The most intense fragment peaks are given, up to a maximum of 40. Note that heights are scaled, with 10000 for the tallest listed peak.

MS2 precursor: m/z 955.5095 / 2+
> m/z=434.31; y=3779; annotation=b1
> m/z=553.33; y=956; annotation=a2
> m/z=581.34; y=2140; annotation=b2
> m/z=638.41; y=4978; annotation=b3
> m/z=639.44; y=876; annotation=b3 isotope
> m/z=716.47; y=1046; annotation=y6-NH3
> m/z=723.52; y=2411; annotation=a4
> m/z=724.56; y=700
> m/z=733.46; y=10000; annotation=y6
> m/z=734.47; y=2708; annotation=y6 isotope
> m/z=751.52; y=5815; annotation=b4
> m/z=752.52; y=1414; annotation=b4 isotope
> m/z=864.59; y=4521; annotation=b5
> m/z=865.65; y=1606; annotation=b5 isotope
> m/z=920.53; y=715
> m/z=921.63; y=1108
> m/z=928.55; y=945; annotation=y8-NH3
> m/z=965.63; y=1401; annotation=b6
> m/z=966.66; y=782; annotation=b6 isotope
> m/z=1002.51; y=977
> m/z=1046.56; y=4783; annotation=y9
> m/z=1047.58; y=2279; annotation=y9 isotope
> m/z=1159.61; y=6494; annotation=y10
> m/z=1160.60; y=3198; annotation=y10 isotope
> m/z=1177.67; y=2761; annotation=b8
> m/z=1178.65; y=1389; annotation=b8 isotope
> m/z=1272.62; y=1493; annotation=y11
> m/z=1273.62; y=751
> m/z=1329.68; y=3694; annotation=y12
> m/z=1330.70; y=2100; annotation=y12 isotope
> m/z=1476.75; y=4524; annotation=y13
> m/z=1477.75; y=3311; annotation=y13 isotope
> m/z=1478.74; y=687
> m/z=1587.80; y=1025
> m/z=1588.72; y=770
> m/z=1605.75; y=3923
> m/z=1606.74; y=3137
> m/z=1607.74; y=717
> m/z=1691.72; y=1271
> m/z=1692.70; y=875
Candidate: [iTRAQ8plex]-EFGILTPDNLTETR (99%)
Mods: an iTRAQ 8-plex tag on the N-terminus; Chemical formula: C77[13C]7H136N21[15N]O28; Calculated mass: 1909.0100 Da; Error: -2.9 ppm; Share of listed intensity explained: 83%; Bond coverage: 7 of 13; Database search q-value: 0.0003; Observed mass: 1909.004 Da

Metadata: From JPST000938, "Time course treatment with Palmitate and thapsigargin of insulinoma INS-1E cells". The sample was prepared from Rattus rattus. Experimental condition: material: INS-1E insulinoma cells; strain: INS-1E. The digest was prepared with trypsin. The instrument was LTQ Orbitrap Velos, and the fragmentation method was CID. Fragment masses are of low resolution, good to about 0.5 m/z.